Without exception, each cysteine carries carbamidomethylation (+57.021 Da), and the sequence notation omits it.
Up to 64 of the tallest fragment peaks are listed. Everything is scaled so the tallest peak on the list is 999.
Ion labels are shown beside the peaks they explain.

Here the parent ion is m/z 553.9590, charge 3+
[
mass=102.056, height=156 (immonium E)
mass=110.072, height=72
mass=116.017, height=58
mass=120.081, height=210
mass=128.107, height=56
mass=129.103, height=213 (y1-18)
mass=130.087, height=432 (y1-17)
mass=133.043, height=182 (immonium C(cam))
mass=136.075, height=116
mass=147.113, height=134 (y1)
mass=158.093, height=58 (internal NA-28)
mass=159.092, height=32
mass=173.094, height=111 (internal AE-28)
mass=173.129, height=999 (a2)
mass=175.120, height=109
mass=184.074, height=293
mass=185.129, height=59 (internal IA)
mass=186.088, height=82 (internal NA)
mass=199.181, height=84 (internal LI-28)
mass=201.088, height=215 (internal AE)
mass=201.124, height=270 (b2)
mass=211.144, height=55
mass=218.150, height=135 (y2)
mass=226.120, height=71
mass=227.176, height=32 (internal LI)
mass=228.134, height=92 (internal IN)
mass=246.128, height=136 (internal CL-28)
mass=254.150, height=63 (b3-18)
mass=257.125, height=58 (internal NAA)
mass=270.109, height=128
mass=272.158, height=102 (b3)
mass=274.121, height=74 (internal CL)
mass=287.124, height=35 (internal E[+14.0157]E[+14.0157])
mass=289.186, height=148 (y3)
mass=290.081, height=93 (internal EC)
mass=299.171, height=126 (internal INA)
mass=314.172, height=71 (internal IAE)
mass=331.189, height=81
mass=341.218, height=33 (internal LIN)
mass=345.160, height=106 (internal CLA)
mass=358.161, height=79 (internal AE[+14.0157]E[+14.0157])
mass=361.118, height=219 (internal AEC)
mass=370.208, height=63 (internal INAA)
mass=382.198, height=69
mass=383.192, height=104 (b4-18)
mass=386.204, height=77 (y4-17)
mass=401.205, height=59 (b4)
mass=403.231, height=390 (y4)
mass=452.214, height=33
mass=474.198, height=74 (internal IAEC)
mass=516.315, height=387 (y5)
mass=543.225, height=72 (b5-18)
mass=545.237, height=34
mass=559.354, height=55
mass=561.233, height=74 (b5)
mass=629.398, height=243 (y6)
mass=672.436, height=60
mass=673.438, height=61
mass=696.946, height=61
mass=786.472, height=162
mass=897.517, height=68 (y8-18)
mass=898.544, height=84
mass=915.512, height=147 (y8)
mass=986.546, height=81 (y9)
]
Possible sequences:
- SIAECLAE[+14.0157]E[+14.0157]LINAAK (confidence 90%)
Formula: C71H122N18O25S
Precursor error: +0.1 ppm
Cleavages seen: 12 of 14
Measured neutral mass: 1658.855 Da
Order not shown by the fragments: S1-I2

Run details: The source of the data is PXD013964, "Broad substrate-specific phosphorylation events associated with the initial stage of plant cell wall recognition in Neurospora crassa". Sample organism: Neurospora crassa. Conditions of this sample: strain: FGSC 2489; genotype: wild type; medium: Vogel's salts, pre-grown on 2% sucrose; treatment: D-galacturonic acid + L-rhamnose; dose: 1 mM each; time: 2 minute. Proteins were proteolysed with trypsin. Mass spectrometer used: Q Exactive.